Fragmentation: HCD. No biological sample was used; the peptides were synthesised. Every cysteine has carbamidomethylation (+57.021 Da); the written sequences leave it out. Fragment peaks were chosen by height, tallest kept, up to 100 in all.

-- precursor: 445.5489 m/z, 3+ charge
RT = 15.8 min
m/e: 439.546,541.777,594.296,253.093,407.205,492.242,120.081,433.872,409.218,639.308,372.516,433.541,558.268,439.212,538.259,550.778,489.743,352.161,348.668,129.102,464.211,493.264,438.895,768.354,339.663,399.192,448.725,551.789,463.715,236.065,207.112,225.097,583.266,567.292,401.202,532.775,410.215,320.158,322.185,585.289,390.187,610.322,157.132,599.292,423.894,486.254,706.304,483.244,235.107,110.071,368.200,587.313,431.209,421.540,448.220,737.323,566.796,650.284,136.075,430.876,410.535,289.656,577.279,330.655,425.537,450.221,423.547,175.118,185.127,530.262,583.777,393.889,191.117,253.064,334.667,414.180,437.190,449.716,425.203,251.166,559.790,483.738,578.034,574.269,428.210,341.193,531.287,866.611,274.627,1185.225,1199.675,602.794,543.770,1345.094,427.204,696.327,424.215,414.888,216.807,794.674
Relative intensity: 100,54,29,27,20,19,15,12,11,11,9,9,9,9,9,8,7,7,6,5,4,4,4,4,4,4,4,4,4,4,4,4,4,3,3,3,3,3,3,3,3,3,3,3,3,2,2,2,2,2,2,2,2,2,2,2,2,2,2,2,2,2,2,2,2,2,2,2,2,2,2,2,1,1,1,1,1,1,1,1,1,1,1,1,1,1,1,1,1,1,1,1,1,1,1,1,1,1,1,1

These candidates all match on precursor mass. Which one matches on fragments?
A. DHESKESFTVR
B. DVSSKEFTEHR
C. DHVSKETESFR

DHVSKETESFR, candidate C. b and y ions that find a matching peak: 3 for A, 1 for B and 17 for C.

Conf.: firm
Peak annotations: 110.071 is H immonium | 120.081 is F immonium | 175.118 is y1+ | 207.112 is internal SF-CO | 225.097 is a2+ | 235.107 is internal SF | 253.093 is b2+ | 320.158 is y5++ | 322.185 is y2+ | 339.663 is b6-H2O++ | 348.668 is b6++ | 352.161 is b3+ | 390.187 is b7-H2O++ | 399.192 is b7++ | 407.205 is y10+++ | 409.218 is y3+ | 439.546 is precursor-H2O+++ | 448.725 is y7++ | 463.715 is b8++ | 492.242 is y8++ | 532.775 is y9-H2O++ | 538.259 is y4+ | 541.777 is y9++ | 567.292 is b5+ | 639.308 is y5+ | 696.327 is b6+ | 768.354 is y6+